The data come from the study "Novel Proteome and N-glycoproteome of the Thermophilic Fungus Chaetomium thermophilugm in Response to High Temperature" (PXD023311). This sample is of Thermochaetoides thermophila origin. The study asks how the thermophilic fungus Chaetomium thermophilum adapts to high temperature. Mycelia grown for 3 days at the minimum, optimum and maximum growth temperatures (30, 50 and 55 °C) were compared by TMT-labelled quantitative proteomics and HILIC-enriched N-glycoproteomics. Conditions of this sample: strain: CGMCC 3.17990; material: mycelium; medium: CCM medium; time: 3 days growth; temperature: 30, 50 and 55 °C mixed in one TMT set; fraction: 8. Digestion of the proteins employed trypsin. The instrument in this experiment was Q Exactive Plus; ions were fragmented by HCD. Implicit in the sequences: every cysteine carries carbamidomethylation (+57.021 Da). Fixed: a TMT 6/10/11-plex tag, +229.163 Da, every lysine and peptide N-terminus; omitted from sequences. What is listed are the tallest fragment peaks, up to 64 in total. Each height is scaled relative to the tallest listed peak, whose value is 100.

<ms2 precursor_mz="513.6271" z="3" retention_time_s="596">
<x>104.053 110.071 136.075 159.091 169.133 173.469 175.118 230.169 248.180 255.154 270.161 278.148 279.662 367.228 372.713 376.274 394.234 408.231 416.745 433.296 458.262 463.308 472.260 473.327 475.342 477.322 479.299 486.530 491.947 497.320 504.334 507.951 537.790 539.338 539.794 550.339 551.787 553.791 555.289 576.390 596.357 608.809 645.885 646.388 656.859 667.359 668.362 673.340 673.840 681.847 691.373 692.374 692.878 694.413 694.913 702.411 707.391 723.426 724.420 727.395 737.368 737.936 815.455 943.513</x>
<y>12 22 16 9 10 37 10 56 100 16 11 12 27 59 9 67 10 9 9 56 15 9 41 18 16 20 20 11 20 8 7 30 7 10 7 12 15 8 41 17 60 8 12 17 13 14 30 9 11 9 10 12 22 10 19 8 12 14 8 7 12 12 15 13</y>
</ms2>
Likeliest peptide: RGDVSAQYGK - 99%
PTMs: only the fixed ones; Formula: C61[13C]8H113N17[15N]2O20; Monoisotopic mass: 1537.8618 Da; Mass error: -1.5 ppm; Intensity explained: 35%; Cleavages seen: 6 of 9; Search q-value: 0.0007; Source protein: Phosphatase-like protein (CTHT_0013410, G0S1F5); Protein positions: 276-285; Precursor neutral mass: 1537.859 Da
Assigned peaks: 136.075 (imm Y) | 230.169 (whole tag) | 279.662 (b3^2) | 372.713 (b5^2) | 376.274 (y1) | 408.231 (b6^2) | 433.296 (y2) | 472.260 (b7^2) | 507.951 (precursor-NH3^3) | 553.791 (b8^2) | 596.357 (y3) | 707.391 (y4-NH3) | 724.420 (y4) | 727.395 (b5-NH3) | 815.455 (b6) | 943.513 (b7)